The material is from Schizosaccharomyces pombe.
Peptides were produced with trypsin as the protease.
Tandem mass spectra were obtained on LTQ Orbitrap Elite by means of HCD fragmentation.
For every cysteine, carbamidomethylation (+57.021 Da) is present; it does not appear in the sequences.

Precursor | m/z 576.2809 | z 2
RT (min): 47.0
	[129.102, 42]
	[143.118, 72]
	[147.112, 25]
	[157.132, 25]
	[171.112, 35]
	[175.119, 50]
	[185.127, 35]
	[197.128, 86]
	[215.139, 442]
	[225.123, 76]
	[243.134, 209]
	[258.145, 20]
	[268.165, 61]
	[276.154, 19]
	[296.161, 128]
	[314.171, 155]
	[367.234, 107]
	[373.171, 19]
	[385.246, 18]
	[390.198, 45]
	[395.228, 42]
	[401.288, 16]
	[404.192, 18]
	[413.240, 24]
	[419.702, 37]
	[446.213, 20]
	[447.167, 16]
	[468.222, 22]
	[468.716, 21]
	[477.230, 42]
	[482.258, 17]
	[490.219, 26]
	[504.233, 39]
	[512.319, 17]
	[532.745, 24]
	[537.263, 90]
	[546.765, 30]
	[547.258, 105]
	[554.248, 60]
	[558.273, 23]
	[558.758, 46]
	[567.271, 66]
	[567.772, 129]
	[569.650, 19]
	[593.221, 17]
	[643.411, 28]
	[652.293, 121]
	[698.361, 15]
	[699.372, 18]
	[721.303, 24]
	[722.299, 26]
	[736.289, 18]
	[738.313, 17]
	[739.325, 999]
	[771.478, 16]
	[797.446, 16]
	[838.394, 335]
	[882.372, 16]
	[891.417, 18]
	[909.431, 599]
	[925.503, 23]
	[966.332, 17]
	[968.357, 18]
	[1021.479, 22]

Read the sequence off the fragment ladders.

The 2+ precursor at m/z 576.2809 corresponds to a neutral mass of 1150.547 Da.

y ladder (C-terminus first), start = water + proton (19.018):
y1 147.112: +128.094 = K
y2 276.154: +129.042 = E
y3 390.198: +114.044 = N
y4 537.263: +147.065 = F
y5 652.293: +115.030 = D
y6 739.325: +87.032 = S
y7 838.394: +99.069 = V
y8 909.431: +71.037 = A
What remains between the final y ion and the whole peptide (MH+)? 242.12 = a gap that may be E + L/I, or K + N (this step gives no order)

Starting from a proton (1.007), the b series reads from the N-terminus:
b2 243.134: +242.127 = a gap that may be E + L/I, or K + N (this step gives no order)
b3 314.171: +71.037 = A
b4 413.240: +99.069 = V

These singly charged ions give only part of the sequence: [gap 242.127]AVSDFNEK.

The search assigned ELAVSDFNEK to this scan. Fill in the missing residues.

EL accounts for the 242.127 gap (calc. 242.127).
The peptide's calculated mass is 1150.551 Da.

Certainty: firm, 99%
Peaks accounted for:
129.10 y1-H2O
143.12 internal-AV-CO
147.11 y1
157.13 internal-LA-CO
171.11 internal-AV
185.13 internal-LA
215.14 a2
225.12 b2-H2O
243.13 b2
258.15 y2-H2O
276.15 y2
296.16 b3-H2O
314.17 b3
373.17 y3-NH3
385.25 a4
390.20 y3
395.23 b4-H2O
413.24 b4
419.70 y7 2+
446.21 y8-H2O 2+
482.26 b5-H2O
537.26 y4
567.77 parent-NH3 2+
652.29 y5
722.30 y6-NH3
739.33 y6
838.39 y7
891.42 y8-H2O
909.43 y8